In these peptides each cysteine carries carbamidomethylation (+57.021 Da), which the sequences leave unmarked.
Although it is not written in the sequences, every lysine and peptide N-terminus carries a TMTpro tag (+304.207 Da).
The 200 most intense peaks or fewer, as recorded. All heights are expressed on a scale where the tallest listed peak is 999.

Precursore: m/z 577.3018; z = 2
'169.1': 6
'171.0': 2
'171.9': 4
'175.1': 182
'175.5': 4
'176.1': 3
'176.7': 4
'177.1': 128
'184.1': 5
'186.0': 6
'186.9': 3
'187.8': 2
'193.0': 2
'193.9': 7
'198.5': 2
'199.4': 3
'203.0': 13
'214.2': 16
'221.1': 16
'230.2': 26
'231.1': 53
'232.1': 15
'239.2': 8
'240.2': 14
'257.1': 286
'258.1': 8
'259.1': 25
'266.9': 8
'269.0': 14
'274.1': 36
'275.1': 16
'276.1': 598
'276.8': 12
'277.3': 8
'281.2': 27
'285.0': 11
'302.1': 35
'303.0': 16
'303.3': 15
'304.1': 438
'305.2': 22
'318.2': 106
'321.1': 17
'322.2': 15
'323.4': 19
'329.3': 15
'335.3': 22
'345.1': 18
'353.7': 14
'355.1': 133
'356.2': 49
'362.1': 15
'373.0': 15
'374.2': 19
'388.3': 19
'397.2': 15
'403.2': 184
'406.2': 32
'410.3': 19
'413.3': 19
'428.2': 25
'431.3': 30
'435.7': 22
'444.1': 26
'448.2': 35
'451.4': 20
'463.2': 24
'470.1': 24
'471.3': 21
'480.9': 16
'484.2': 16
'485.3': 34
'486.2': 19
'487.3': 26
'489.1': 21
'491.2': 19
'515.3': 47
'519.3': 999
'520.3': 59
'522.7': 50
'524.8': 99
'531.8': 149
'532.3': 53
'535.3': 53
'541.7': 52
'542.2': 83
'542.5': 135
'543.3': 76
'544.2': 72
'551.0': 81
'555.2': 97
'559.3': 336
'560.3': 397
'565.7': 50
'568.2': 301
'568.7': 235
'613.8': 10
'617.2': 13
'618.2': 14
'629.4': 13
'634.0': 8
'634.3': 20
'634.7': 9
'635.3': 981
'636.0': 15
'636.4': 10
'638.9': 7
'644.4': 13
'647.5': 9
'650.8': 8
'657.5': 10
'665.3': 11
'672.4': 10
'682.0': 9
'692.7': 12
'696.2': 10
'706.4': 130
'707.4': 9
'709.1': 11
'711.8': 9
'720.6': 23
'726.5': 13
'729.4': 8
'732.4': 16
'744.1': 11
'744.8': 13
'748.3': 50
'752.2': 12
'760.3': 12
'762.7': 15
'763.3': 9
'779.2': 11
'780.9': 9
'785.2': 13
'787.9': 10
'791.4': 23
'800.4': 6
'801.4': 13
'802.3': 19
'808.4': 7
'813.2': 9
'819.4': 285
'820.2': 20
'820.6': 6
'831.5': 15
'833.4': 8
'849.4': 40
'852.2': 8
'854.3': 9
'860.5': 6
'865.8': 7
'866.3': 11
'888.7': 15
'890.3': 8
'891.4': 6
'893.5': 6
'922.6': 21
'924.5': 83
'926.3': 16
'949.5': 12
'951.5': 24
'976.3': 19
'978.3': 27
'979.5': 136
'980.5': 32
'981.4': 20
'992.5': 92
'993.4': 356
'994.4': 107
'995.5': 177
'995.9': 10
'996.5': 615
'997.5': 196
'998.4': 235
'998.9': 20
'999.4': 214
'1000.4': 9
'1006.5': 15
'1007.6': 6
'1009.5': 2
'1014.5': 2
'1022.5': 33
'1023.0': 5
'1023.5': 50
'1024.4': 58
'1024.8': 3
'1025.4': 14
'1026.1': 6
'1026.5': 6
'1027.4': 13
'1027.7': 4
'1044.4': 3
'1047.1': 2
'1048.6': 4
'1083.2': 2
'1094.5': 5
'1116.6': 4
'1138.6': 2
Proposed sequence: TNDALCR
Est. probability: 0.99
PTMs: only the fixed ones; Formula: C40[13C]7H81N13[15N]2O16S; Intensity explained: 29%; Cleavages seen: 6 of 6; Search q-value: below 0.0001; Observed mass: 1152.589 Da
Peak identities: 175.1 y1; 335.3 y2; 448.2 y3; 519.3 y4; 634.3 y5; 748.3 y6; 406.2 b1; 520.3 b2; 635.3 b3; 706.4 b4; 819.4 b5; 979.5 b6; 431.3 y3-NH3; 951.5 a6; 568.2 precursor-H2O^2+; 707.4 b4 iso1; 980.5 b6 iso1

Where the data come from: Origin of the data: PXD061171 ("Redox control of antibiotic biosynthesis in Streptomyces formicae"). The specimen is from Streptomyces formicae. The sample: material: whole-cell biomass; medium: SFM agar; time: 5 days growth. Enzyme used for proteolysis: trypsin. The fragmentation method was CID, and the measurements were made on Orbitrap Eclipse. MS2 resolution: low (0.5 m/z tolerance).